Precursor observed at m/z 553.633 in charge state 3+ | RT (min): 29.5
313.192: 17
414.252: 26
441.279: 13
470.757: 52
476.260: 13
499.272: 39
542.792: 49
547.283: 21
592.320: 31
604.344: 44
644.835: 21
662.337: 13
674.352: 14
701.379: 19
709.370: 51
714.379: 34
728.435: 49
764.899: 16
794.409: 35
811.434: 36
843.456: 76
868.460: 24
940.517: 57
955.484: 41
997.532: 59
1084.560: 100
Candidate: LQAYVSGPN[+0.9840]GEGPLKK [98%]
Chemical formula: C74H119N19O24
Cleavages seen: 8 of 15
Measured neutral mass: 1657.877 Da
Order not fixed by the main ion series: L1-Q2, G10-K16
Fragment annotation:
313.192: 17 b3
414.252: 26 none
441.279: 13 none
470.757: 52 y9(2+)
476.260: 13 b4
499.272: 39 y10(2+)
542.792: 49 y11(2+)
547.283: 21 none
592.320: 31 y12(2+)
604.344: 44 none
644.835: 21 none
662.337: 13 none
674.352: 14 none
701.379: 19 none
709.370: 51 y14(2+)
714.379: 34 none
728.435: 49 y7
764.899: 16 y15-NH3(2+)
794.409: 35 none
811.434: 36 none
843.456: 76 y8
868.460: 24 none
940.517: 57 y9
955.484: 41 none
997.532: 59 y10
1084.560: 100 y11

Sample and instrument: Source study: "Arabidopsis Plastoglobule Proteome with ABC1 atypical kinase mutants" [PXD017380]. Source species: Arabidopsis thaliana. The sample: strain: Col-0; time: 2.5 weeks growth; medium: soil, 16 hour photoperiod. The peptides come from proteins digested with trypsin. What were the spectra measured on? Q Exactive.